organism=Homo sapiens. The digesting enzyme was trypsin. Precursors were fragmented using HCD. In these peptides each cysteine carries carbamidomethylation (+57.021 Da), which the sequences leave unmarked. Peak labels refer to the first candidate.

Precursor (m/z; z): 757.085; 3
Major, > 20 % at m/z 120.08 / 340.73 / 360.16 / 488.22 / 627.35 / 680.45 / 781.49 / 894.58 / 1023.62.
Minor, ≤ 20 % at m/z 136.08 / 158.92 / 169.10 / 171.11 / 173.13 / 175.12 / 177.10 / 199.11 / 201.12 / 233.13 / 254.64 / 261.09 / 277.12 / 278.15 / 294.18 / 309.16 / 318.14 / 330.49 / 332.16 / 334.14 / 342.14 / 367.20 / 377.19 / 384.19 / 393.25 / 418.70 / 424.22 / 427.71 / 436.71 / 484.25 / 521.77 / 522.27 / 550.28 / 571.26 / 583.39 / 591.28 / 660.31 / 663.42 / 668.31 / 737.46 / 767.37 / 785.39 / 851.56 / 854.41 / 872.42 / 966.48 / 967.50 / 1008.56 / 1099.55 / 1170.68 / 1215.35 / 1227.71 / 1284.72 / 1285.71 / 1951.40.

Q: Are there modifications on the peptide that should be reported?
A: Yes, specifically acetylation on the N-terminus.

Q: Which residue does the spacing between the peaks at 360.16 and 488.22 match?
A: That is a gap of 128.06, so it matches glutamine (Q) (residue mass 128.06).

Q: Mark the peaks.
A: 175.12 (y_1), 583.39 (y_5), 680.45 (y_6), 340.73 (y_6^2), 781.49 (y_7), 894.58 (y_8), 1023.62 (y_9), 1170.68 (y_10), 1227.71 (y_11), 1284.72 (y_12), 261.09 (b_2), 360.16 (b_3), 488.22 (b_4), 785.39 (b_7), 872.42 (b_8), 1099.55 (b_11), 663.42 (y_6-NH3), 342.14 (b_3-H2O), 668.31 (b_6-H2O), 767.37 (b_7-H2O), 854.41 (b_8-H2O), 967.50 (b_9-H2O), 332.16 (a_3), 171.11 (LG internal), 173.13 (TV-CO internal), 199.11 (PT internal), 201.12 (TV internal), 277.12 (FE internal), 334.14 (GFE internal), 393.25 (PPVV internal), 120.08 (F immonium)

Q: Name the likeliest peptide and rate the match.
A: (+42.01)-MSVQPTVSLGGFEITPPVVLR, probability 0.99

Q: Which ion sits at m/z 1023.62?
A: At m/z 1023.62: y_9, corresponding to the last 9 residues (EITPPVVLR), charge 1+.

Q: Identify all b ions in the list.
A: b2, b3, b4, b7, b8 and b11.

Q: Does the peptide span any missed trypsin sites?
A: No missed cleavages.